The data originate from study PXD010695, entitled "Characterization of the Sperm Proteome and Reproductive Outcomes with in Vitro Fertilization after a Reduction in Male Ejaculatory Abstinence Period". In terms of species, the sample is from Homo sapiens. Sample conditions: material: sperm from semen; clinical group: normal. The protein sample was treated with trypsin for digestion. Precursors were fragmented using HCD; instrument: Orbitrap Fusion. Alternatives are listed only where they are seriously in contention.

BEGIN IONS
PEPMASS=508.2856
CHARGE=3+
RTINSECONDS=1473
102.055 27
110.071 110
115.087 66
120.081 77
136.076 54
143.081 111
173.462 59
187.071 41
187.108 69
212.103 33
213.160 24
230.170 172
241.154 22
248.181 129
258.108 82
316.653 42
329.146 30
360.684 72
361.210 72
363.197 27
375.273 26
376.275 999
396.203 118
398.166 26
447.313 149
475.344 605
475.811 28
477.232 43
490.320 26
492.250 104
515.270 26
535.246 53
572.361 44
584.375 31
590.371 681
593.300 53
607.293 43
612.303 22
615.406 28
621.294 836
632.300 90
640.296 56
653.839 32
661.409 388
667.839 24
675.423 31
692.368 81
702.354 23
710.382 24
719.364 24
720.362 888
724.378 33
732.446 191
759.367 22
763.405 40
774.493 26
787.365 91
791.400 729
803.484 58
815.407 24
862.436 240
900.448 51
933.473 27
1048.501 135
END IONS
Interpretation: (tmt)-MMEVAAADVK(tmt)
How sure: 99%
Elemental formula: C60[13C]8H117N13[15N]2O19S2 | Monoisotopic mass: 1521.8301 Da | Cleavages seen: 9 of 9 | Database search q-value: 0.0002 | Protein's organism: Homo sapiens | Neutral mass: 1521.835 Da | Residues the ladder does not order: none
Matched peaks: y1 (376.275), b4 (720.362), b3 (621.294), b5 (791.400), y3 (590.371), y2 (475.344), y4 (661.409), b6 (862.436), y5 (732.446), cleaved tag (230.170), b8 (1048.501), int(AA) (143.081), b2 (492.250), int(AAD) (258.108), a4 (692.368), b1 (361.210), int(AA-CO) (115.087), y6 (803.484), a3 (593.300), y3-H2O (572.361), int(AD) (187.071), a5 (763.405), int(AAAD) (329.146), b7 (933.473), imm. E (102.055), b4-H2O (702.354)